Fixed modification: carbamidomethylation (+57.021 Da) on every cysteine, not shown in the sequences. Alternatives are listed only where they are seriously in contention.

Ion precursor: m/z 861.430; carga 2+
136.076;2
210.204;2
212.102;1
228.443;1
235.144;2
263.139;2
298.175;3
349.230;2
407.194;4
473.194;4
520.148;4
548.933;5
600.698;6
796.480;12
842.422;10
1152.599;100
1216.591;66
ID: YVSGVPLLEQM[Oxidation]GEQR
How sure: tentative
Neutral mass: 1720.845 Da
Labelled peaks:
136.076 → imm(Y)
235.144 → a2
263.139 → b2
407.194 → b4
1152.599 → y10-CH4SO
1216.591 → y10

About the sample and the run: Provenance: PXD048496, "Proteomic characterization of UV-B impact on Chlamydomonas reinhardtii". The sample comes from Chlamydomonas reinhardtii. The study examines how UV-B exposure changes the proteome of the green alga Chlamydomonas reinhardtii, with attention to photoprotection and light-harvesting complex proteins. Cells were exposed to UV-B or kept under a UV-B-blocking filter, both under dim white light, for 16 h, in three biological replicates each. Sample details: material: cells, membrane-enriched pellet; treatment: UV-B; time: 16 h; medium: High Salt Medium. enzyme=trypsin. The instrument used was Q Exactive HF.